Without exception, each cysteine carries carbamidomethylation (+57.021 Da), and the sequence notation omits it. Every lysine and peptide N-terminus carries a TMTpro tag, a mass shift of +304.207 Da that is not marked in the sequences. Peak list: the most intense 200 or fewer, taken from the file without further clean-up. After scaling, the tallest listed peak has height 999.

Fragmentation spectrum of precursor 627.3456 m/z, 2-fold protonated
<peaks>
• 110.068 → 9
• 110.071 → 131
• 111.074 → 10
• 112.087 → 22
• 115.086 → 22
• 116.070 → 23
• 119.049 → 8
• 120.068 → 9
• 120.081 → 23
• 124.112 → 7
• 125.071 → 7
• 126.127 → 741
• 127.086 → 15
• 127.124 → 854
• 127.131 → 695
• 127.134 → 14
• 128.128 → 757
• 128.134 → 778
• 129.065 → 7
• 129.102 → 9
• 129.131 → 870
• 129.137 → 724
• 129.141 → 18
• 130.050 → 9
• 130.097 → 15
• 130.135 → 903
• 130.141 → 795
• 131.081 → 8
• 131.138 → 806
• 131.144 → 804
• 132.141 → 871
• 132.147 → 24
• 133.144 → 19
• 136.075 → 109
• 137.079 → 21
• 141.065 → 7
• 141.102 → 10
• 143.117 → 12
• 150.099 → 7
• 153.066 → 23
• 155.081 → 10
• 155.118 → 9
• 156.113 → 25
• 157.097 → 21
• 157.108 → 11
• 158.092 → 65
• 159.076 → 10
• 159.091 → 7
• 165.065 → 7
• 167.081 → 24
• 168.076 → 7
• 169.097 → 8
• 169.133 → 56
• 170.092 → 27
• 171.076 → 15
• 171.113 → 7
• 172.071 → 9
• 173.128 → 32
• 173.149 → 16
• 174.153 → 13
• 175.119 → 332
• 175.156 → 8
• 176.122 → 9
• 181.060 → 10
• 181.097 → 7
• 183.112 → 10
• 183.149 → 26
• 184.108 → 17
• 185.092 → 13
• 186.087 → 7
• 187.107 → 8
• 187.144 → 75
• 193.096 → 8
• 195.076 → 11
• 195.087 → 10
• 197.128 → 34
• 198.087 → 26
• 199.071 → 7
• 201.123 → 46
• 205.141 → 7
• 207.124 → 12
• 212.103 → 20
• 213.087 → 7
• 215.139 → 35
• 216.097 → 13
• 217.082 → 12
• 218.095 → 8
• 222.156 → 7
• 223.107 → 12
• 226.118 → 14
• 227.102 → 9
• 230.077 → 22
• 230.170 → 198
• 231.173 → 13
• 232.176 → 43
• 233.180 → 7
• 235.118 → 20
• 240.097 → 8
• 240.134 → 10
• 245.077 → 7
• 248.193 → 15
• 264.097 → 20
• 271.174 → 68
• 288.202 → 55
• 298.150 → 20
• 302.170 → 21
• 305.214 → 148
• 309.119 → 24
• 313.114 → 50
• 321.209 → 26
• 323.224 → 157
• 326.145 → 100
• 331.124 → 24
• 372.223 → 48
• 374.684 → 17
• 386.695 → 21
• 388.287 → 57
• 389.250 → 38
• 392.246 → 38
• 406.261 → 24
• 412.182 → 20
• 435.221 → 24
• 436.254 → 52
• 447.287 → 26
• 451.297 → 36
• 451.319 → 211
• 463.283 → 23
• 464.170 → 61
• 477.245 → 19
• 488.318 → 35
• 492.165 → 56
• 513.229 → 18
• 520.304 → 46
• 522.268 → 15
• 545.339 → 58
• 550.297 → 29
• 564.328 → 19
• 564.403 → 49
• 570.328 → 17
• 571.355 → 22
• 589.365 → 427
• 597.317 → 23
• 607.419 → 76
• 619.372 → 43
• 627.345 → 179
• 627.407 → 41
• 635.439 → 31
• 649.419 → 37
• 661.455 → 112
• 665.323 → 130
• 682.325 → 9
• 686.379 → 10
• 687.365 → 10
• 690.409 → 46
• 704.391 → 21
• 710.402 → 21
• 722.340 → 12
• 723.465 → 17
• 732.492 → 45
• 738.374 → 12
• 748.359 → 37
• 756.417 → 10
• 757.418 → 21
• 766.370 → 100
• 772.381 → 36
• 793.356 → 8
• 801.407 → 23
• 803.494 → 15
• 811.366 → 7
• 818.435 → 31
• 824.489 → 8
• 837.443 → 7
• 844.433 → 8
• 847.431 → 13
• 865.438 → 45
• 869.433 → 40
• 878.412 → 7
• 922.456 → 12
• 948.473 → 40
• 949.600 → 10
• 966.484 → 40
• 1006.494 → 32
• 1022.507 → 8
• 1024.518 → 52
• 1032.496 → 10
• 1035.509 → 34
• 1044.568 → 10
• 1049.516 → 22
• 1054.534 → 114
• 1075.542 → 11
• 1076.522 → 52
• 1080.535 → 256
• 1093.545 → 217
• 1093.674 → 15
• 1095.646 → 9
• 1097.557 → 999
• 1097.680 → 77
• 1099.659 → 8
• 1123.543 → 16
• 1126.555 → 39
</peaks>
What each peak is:
- y1, 175.119
- y2, 288.202
- y3, 389.250
- y4, 488.318
- y5, 589.365
- y6, 704.391
- y7, 818.435
- b1, 436.254
- b2, 550.297
- b3, 665.323
- b4, 766.370
- b5, 865.438
- b6, 966.484
- y1-H2O, 157.108
- y1-NH3, 158.092
- y2-NH3, 271.174
- y3-NH3, 372.223
- y5-H2O, 571.355
- y6-H2O, 686.379
- y6-NH3, 687.365
- y7-NH3, 801.407
- b4-H2O, 748.359
- b5-H2O, 847.431
- b6-H2O, 948.473
- a4, 738.374
- a5, 837.443
- prec(2+), 627.345
- int. TVT, 302.170
- int. NDT-H2O, 313.114
- int. NDT, 331.124
- immonium R-NH3, 112.087
- tag ion, 305.214
- tag reporter, 126.127
- tag reporter, 127.124
- tag reporter, 127.131
- tag reporter, 127.134
- tag reporter, 128.128
- tag reporter, 128.134
- tag reporter, 129.131
- tag reporter, 129.137
- tag reporter, 129.141
- tag reporter, 130.135
- tag reporter, 130.141
- tag reporter, 131.138
- tag reporter, 131.144
- tag reporter, 132.141
- tag reporter, 132.147
- tag reporter, 133.144
- y1 13C, 176.122
Best candidate: MNDTVTIR, low, 60% or MNDTVTLR, low, 40%
The sequence fits with Ile and with Leu.
Precursor neutral mass: 1252.677 Da

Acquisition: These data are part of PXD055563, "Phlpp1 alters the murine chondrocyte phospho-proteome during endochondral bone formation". The sample was sourced from Mus musculus. Sample details: material: chondrocytes; extract: total protein (unenriched); fraction: 11. Peptides were produced with trypsin as the protease. Spectra from Orbitrap Fusion Lumos.